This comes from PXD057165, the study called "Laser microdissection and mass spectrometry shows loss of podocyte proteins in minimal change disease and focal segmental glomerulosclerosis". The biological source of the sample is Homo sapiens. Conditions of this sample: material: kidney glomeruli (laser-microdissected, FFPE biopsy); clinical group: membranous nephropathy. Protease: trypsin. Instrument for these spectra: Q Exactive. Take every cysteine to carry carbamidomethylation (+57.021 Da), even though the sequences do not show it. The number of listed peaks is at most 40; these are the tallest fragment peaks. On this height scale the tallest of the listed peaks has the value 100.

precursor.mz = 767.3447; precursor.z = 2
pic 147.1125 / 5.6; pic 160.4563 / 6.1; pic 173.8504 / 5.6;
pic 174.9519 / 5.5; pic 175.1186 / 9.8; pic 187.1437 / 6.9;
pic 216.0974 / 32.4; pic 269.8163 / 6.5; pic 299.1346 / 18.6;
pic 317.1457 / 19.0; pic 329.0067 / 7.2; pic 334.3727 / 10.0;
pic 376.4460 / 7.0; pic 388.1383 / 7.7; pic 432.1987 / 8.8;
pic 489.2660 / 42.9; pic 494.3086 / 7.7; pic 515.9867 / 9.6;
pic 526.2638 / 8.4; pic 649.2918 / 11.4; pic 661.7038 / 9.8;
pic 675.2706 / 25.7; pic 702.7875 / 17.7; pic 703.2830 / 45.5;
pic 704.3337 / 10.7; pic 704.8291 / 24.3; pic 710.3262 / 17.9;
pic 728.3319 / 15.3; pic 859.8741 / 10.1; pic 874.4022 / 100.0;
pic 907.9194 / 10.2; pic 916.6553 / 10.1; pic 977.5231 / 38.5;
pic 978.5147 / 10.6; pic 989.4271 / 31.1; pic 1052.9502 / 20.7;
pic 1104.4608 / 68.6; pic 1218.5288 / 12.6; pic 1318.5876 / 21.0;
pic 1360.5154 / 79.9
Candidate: SQTIDDPQCPSGTK (near certain, 99%)
Theoretical neutral mass: 1532.6777 Da | Precursor mass error: -1.9 ppm | Matched intensity: 43% | Source protein: Collagen alpha-1(IV) chain (COL4A1, P02462) | Protein positions: 1452-1465 | Observed mass: 1532.675 Da | Termini: one end was not made by the enzyme | Order not fixed by the main ion series: S1-Q2, P7-Q8, P10-T13
Peak annotations: y1 +K = 147.11 | y5 = 489.27 | y6 +C = 649.29 | y8 +PQ = 874.40 | y9 +D = 989.43 | y10 +D = 1104.46 | y12 +TI = 1318.59 | b2 +SQ = 216.10 | b3 +T = 317.15 | b3-18 = 299.13